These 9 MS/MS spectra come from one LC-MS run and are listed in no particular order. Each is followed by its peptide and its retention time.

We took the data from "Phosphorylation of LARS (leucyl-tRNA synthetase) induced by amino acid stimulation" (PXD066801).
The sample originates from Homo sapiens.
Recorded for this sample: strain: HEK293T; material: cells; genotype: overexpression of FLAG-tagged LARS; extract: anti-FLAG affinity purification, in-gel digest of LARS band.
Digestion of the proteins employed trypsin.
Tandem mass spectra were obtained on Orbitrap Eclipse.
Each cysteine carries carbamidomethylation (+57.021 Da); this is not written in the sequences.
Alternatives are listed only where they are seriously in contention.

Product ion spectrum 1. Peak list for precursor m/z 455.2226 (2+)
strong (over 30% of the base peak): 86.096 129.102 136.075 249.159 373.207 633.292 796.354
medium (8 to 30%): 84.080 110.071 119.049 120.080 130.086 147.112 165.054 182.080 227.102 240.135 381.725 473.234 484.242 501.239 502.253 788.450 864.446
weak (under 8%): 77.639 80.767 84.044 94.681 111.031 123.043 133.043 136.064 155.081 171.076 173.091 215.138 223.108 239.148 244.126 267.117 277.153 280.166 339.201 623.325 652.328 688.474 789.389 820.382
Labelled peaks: Imm-E-H2O at 84.04; Imm-K-NH3 at 84.08; Imm-L/I at 86.10; y1-H2O at 129.10; y1-NH3 at 130.09; Imm-Y at 136.08; y1 at 147.11; EP internal at 227.10; a2 at 249.16; b2 at 277.15; y3 at 373.21; y4-H2O at 484.24; y4 at 502.25; y5 at 633.29; y6 at 796.35
Putative peptide: IYMEPEK (confident, 99%)
Elution time: 29.5 minutes

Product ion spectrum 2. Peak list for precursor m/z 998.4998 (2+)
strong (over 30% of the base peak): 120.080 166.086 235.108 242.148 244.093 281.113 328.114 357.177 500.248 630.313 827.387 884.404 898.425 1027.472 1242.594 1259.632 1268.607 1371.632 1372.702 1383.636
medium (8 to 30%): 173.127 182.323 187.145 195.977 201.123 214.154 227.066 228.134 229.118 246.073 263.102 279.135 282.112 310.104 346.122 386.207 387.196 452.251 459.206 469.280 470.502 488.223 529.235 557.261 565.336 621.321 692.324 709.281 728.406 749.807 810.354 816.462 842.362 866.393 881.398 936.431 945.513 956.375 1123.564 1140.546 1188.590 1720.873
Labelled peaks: Imm-F at 120.08; y1 at 166.09; a2 at 214.15; b2 at 242.15; EDT-H2O internal at 328.11; EDT internal at 346.12; b4-NH3 at 452.25; IEDT internal at 459.21; b4 at 469.28; b5-NH3 at 565.34; b6-NH3 at 728.41; b7 at 816.46; b8 at 945.51; b10 at 1188.59; b11-NH3 at 1242.59; b11 at 1259.63; b12 at 1372.70
Putative peptide: QILNLYAEENAIEDTIF (confident, 99%)
Elution time: 139.3 minutes

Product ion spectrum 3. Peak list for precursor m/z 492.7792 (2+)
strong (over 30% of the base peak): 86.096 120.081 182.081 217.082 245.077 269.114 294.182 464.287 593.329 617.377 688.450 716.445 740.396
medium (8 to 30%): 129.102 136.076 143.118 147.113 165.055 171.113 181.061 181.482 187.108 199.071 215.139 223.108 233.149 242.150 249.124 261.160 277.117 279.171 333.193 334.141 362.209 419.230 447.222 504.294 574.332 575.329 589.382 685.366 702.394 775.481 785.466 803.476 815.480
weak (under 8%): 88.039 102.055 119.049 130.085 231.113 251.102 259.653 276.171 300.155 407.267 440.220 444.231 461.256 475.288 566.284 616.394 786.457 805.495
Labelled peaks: Imm-L/I at 86.10; Imm-F at 120.08; Imm-Y at 136.08; y1 at 182.08; y2-H2O at 251.10; y2 at 269.11; b4 at 504.29; a5 at 589.38; b5 at 617.38; a6 at 688.45; b6 at 716.45; a7 at 775.48; b7-H2O at 785.47; b7-NH3 at 786.46; b7 at 803.48
Putative peptide: RLSFLVSY (probable, 95%)
Elution time: 90.5 minutes

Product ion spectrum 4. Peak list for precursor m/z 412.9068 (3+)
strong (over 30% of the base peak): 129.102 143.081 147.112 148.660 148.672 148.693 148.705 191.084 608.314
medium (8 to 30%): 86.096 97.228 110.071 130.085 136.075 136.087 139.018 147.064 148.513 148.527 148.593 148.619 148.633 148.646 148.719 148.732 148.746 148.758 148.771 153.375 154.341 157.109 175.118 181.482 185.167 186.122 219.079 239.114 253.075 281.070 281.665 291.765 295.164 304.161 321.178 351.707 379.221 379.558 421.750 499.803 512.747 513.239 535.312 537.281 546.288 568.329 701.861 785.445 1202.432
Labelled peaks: Imm-L/I at 86.10; Imm-H at 110.07; y1-H2O at 129.10; y1-NH3 at 130.09; y1 at 147.11; b2 at 239.11; b5²⁺ at 295.16; y3 at 321.18; b6²⁺ at 351.71; y8²⁺ at 421.75; y9²⁺ at 499.80; y5 at 535.31; b10-NH3²⁺ at 537.28; y10²⁺ at 568.33; b7-H2O at 785.45
Putative peptide: THRPPITISSK (confident, 99%)
Elution time: 17.2 minutes

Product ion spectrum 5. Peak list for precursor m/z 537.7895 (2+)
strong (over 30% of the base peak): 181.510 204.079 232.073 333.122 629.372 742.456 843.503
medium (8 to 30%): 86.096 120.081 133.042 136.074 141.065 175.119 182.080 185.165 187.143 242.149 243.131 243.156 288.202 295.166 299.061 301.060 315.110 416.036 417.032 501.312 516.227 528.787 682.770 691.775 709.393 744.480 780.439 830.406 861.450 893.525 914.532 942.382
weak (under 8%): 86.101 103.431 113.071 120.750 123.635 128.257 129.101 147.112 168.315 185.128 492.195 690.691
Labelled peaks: Imm-L/I at 86.10; a1 at 133.04; y1 at 175.12; a2 at 204.08; b2 at 232.07; LQ internal at 242.15; y2 at 288.20; b3-H2O at 315.11; b3 at 333.12; y4 at 501.31; precursor-H2O²⁺ at 528.79; y5 at 629.37; y6 at 742.46; y7 at 843.50; y8 at 914.53
Putative peptide: CATLQNVLR (confident, 99%)
Elution time: 54.6 minutes

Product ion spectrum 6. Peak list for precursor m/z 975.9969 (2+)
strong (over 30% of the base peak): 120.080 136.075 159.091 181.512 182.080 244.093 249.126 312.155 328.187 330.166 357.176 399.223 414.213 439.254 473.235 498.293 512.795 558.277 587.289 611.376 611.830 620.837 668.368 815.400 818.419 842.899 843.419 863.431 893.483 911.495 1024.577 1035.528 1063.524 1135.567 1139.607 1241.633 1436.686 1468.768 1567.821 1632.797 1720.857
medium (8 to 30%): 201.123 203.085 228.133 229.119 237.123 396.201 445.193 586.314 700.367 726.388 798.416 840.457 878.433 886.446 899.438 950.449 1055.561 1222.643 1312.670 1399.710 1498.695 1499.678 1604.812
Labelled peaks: Imm-Y at 136.08; y1 at 182.08; LDT-H2O internal at 312.16; LDV internal at 328.19; LDT internal at 330.17; b3-H2O at 396.20; b3 at 414.21; DTLD internal at 445.19; PLSSI internal at 498.29; b9²⁺ at 512.80; PLSSIL internal at 611.38; b11-H2O²⁺ at 611.83; b11²⁺ at 620.84; b12-H2O²⁺ at 668.37; b7 at 798.42; b8-H2O at 893.48; b8 at 911.50; b9 at 1024.58; y10-H2O at 1135.57; b10 at 1139.61; b11-H2O at 1222.64; b13 at 1468.77; b14 at 1567.82
Putative peptide: HYLPLSSILDTLDVMAY (confident, 99%)
Elution time: 142.4 minutes

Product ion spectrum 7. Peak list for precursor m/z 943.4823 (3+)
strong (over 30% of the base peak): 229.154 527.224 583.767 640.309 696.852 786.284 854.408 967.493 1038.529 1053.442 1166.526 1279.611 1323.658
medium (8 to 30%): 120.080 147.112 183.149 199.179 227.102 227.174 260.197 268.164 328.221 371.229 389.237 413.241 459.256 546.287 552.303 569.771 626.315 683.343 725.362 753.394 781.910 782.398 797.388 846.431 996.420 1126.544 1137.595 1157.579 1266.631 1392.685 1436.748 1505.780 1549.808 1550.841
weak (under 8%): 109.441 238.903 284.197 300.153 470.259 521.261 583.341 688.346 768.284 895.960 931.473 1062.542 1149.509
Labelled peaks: y1 at 147.11; LI-CO internal at 199.18; LI internal at 227.17; y2 at 260.20; PIG internal at 268.16; IGL internal at 284.20; LGE internal at 300.15; y3-H2O at 371.23; y3 at 389.24; LLGE internal at 413.24; b10²⁺ at 527.22; y4 at 552.30; b11²⁺ at 583.77; b12²⁺ at 640.31; y5 at 683.34; b13²⁺ at 696.85; b14²⁺ at 753.39; b15²⁺ at 781.91; b7 at 786.28; y6 at 797.39; b16²⁺ at 846.43; y7 at 854.41; b17²⁺ at 895.96; b18²⁺ at 931.47; y8 at 967.49; b9 at 996.42; y9 at 1038.53; b10 at 1053.44; y10 at 1137.60; b11-NH3 at 1149.51; b11 at 1166.53; y11 at 1266.63; b12 at 1279.61; y12 at 1323.66; b13 at 1392.69; y13 at 1436.75; b14 at 1505.78
Putative peptide: CHTSQGDPIGLILLGEVALGNMYELK (confident, 99%)
Elution time: 137.7 minutes

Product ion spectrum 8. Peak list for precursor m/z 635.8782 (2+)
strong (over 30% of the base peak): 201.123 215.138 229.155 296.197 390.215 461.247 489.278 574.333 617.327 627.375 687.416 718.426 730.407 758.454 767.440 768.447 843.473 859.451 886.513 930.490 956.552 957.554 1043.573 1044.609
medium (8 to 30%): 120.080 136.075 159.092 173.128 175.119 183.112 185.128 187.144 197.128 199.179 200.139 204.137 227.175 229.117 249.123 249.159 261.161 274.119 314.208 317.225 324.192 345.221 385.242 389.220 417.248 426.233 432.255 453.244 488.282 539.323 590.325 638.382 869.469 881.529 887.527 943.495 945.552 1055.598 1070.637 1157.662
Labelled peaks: a2 at 173.13; y1 at 175.12; b2-H2O at 183.11; b2 at 201.12; b3-H2O at 296.20; b3 at 314.21; b4 at 385.24; y5 at 461.25; y6 at 574.33; precursor-NH3²⁺ at 627.38; y7 at 687.42; y8 at 758.45; y9 at 886.51; y10 at 957.55; y11 at 1070.64; y12 at 1157.66
Putative peptide: ISIAQALLGGTAR (confident, 99%)
Elution time: 102.0 minutes

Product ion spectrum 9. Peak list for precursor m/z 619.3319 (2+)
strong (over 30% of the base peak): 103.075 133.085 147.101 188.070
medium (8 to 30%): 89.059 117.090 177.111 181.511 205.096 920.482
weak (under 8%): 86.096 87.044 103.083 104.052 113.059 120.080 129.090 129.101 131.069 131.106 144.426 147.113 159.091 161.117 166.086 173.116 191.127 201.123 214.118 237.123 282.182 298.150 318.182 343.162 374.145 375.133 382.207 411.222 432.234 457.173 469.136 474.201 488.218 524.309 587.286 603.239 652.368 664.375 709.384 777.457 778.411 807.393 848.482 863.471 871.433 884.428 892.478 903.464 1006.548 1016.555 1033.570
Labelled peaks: Imm-L/I at 86.10; Imm-W at 159.09; y1 at 205.10; b3 at 282.18; y2 at 318.18; b5 at 524.31; b6 at 652.37; b7 at 709.38; b9 at 863.47; b10-NH3 at 903.46; b10 at 920.48; b11 at 1033.57
Putative peptide: LPALEQGPGGLW (confident, 99%)
Elution time: 121.4 minutes